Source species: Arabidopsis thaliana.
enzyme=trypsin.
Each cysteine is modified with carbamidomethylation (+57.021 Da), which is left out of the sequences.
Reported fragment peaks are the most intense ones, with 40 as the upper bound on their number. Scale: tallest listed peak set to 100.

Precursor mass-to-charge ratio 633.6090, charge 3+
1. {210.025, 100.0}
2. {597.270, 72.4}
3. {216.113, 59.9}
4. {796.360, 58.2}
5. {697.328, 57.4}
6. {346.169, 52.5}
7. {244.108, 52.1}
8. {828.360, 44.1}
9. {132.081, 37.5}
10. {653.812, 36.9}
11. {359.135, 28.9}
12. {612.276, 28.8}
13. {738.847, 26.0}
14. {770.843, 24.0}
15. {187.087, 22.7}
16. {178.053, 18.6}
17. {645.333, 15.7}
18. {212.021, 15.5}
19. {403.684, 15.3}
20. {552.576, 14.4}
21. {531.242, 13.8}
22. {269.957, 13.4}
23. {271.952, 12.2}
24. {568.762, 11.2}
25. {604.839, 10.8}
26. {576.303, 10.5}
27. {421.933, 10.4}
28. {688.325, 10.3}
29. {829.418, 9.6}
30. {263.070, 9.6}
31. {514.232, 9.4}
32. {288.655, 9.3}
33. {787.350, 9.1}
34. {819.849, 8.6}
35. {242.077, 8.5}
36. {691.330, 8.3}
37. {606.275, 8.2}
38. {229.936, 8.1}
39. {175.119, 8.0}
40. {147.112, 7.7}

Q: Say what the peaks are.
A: {"y11++": 597.270, "a2": 216.113, "y15-CH4SO++": 796.360, "y13++": 697.328, "y6++": 346.169, "b2": 244.108, "y15++": 828.360, "y12++": 653.812, "b3": 359.135, "p-CH4SO+++": 612.276, "y14-CH4SO++": 738.847, "y14++": 770.843, "y7++": 403.684, "y15+++": 552.576, "y10++": 568.762, "y5": 576.303, "y13-H2O++": 688.325, "internal-DM[Oxidation]": 263.070, "y14+++": 514.232, "y5++": 288.655, "y15-NH3++": 819.849, "y6": 691.330, "y1": 175.119}

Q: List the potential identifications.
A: GWDM[Oxidation]SLGSKDDDRGMGR
Probability: 99%